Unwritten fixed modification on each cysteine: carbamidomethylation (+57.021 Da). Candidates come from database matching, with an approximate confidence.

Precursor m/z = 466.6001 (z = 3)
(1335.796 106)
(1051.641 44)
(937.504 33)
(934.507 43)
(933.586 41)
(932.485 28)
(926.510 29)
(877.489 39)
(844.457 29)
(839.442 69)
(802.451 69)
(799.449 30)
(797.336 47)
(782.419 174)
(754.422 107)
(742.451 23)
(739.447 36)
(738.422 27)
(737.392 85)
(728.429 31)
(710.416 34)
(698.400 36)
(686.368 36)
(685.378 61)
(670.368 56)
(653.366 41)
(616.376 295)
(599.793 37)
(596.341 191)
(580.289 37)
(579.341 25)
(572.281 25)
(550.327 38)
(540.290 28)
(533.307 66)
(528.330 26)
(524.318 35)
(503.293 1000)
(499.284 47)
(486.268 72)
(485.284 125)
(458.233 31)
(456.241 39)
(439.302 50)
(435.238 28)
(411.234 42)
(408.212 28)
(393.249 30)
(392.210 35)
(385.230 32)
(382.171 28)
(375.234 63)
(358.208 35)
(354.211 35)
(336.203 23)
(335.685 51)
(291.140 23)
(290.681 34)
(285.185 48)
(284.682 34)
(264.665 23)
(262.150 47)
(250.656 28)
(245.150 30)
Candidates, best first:
#1 RKAEPEALQSLR (prob. 90%)
PTMs: none; Theoretical neutral mass: 1396.7787 Da; Precursor mass error: -0.1 ppm; Share of listed intensity explained: 45%; Taxon: Mus musculus; Measured neutral mass: 1396.778 Da; Order not fixed by the main ion series: R1-E4, P5-A7, S10-R12
Identified fragments: 503.293 = y(4); 616.376 = y(5); 782.419 = b(7); 485.284 = b(4); 754.422 = a(7); 486.268 = y(4)-NH3; 375.234 = y(3); 877.489 = b(8)-H2O; 358.208 = y(3)-NH3

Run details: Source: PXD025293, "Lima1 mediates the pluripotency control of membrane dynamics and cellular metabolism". Sample origin: Mus musculus. Sample details: treatment: proximity-dependent biotinylation of Lima1 interactors; extract: anti-biotin antibody enrichment of biotinylated peptides. The protease used was trypsin. Acquired on timsTOF Pro. Peaks come from MaxQuant's processed lists, in which most multiply charged fragments are given as 1+.